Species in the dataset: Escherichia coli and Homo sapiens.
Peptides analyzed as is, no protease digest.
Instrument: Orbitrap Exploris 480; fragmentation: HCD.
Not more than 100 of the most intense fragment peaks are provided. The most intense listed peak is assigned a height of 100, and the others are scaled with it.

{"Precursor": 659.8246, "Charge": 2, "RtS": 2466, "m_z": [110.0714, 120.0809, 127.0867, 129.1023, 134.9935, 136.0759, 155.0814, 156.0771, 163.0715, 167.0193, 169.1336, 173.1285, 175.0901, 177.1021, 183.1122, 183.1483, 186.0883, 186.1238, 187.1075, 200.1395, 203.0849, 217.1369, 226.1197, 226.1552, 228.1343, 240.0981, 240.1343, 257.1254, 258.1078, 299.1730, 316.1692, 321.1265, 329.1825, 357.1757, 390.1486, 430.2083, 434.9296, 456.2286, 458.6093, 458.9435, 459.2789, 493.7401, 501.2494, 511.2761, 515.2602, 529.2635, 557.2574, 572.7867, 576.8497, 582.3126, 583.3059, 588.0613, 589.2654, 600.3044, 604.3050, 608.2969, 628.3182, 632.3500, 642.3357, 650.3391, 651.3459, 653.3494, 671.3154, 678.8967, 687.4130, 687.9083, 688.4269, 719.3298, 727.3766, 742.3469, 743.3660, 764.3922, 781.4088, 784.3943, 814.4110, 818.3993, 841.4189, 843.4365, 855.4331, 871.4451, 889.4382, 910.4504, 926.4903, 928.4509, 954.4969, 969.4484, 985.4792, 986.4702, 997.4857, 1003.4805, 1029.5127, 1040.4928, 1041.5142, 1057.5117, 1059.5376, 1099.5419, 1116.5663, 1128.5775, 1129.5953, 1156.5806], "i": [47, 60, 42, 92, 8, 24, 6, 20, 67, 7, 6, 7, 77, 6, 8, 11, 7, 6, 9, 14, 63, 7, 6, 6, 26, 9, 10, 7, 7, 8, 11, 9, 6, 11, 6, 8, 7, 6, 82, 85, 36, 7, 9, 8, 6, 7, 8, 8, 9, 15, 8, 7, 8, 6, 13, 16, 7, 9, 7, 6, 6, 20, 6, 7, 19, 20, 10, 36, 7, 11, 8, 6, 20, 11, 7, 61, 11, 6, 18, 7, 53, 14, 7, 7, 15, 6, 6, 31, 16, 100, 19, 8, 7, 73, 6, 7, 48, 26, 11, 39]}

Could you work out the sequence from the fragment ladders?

A precursor at m/z 659.8246 with charge 2+ means a neutral mass of 1317.635 Da.

y series from the C-terminal end, starting value H2O + H+ (19.018):
y2 163.0715: +144.0537 = perhaps G + S (order unknown)
y(n) 604.3050: +441.2335 = a gap (residues unknown)
y(n) 719.3298: +115.0248 = D
y(n) 818.3993: +99.0695 = V
y(n) 889.4382: +71.0389 = A
y(n) 1003.4805: +114.0423 = N
y(n) 1116.5663: +113.0858 = L/I
Subtracting the last y ion from MH+: 202.08 = perhaps A + M, or C + V, or D + S, or T + T (order unknown)

Reading the b ions from the N-terminus, with a proton (1.007) as the start:
b2 203.0849: +202.0776 = perhaps A + M, or C + V, or D + S, or T + T (order unknown)
b3 316.1692: +113.0843 = L/I
b4 430.2083: +114.0391 = N
b5 501.2494: +71.0411 = A
b(n) 871.4451: +370.1957 = a gap (residues unknown)
b(n) 986.4702: +115.0251 = D
b(n) 1057.5117: +71.0415 = A
b(n) 1156.5806: +99.0689 = V
Final b -> MH+ less water: 144.05 = perhaps G + S (order unknown)

Between the cleavages of b 871.4451 and y 604.3050, by the precursor mass: 156.10 = R

Putting the steps together: <202.0776>LNAVDRDAV<144.0537>. This is not a full sequence. L = Leu or Ile.

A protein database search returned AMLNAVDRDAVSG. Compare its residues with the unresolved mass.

- AM: calculated 202.078, observed 202.0776
- SG: calculated 144.053, observed 144.0537
Whole peptide: calculated 1317.635 Da, measured 1317.635.

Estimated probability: 99%
Labelled peaks:
m/z 163.0715: y2
m/z 175.0901: a2
m/z 203.0849: b2
m/z 299.1730: internal LNA
m/z 316.1692: b3
m/z 430.2083: b4
m/z 493.7401: b9(2+)
m/z 501.2494: b5
m/z 529.2635: b10(2+)
m/z 582.3126: b6-H2O
m/z 604.3050: y6
m/z 719.3298: y7
m/z 818.3993: y8
m/z 871.4451: b8
m/z 889.4382: y9
m/z 969.4484: b9-NH3
m/z 985.4792: y10-H2O
m/z 986.4702: b9
m/z 1003.4805: y10
m/z 1029.5127: a10
m/z 1040.4928: b10-NH3
m/z 1057.5117: b10
m/z 1099.5419: y11-NH3
m/z 1116.5663: y11
m/z 1128.5775: a11
m/z 1156.5806: b11